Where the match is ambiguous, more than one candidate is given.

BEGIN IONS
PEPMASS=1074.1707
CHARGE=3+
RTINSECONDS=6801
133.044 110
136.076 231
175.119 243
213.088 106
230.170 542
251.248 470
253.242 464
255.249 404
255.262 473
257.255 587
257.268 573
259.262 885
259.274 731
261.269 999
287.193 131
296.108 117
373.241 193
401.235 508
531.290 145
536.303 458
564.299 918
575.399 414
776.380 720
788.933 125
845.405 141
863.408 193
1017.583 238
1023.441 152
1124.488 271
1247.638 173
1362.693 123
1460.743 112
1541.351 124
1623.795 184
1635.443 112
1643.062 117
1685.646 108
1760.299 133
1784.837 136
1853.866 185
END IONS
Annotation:
y1+ 175.119
y4+ 531.290
y6+ 1017.583
y8+ 1247.638
y10+ 1460.743
b1+ 287.193
b2+ 401.235
b3+ 564.299
b5+ 776.380
b6+ 863.408
b7+ 1023.441
b8+ 1124.488
b6-H2O+ 845.405
a2+ 373.241
a3+ 536.303
imm. C(cam) 133.044
imm. Y 136.076
whole tag 230.170
Best candidate: [+229.1629]-GNYPDSC[+57.0215]TIEAC[+57.0215]YVNDDK[+229.1629]ENEIR, 99%
Molecular formula: C129[13C]8H212N34[15N]2O49S2 | Calculated monoisotopic mass: 3219.4854 Da | Intensity explained: 42% | Bond coverage: 12 of 22 | Protein match: Allantoate amidinohydrolase (MGAL_10B013407, A0A8B6HRT0) | Protein positions: 261-283 | Taxon: Mytilus galloprovincialis

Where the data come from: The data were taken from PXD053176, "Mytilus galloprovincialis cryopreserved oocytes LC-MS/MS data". The biological material was derived from Mytilus galloprovincialis. The sample was digested using trypsin. MS/MS acquired on LTQ Orbitrap Elite.